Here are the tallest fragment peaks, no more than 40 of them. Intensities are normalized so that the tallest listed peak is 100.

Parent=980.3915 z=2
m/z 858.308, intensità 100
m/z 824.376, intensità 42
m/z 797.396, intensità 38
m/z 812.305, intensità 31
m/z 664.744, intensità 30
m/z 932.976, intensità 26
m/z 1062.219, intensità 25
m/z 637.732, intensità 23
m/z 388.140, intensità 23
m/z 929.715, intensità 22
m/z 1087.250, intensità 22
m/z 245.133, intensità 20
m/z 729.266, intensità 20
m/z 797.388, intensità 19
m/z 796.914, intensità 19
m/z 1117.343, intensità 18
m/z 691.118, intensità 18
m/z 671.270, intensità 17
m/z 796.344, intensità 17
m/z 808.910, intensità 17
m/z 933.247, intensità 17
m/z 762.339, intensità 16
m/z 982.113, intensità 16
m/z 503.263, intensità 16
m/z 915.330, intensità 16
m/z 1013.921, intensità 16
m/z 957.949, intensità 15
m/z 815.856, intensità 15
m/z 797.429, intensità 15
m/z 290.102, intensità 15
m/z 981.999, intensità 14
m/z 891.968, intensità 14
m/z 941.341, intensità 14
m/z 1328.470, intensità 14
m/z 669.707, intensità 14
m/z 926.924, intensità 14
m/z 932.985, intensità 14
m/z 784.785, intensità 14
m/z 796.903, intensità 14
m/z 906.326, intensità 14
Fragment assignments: 503.263 y(4), 812.305 b(7), 941.341 b(8), 1328.470 b(11), 664.744 b(11)(2+), 729.266 b(12)(2+), 858.308 b(14)(2+), 784.785 b(13)-H2O(2+)
Match: HASEEEEEEEEEEELL [probable]
Formula: C79H118N18O40
Theoretical neutral mass: 1958.7753 Da
Explained intensity: 28%
Bond coverage: 5 of 15
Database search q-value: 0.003
Species: Mus musculus
Measured neutral mass: 1958.768 Da

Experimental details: Species of origin: Mus musculus. Endogenous peptide extraction from mouse plasma (6 µL equivalent) and organs (400 µg equivalent); timsTOF HT LC-MS with DDA and DIA acquisition; some liver DDA runs compare precursor charge ranges 1-5 and 2-5. Conditions of this sample: material: liver; extract: endogenous peptide extract. Enzyme: none (no digestion step). Measured on timsTOF HT.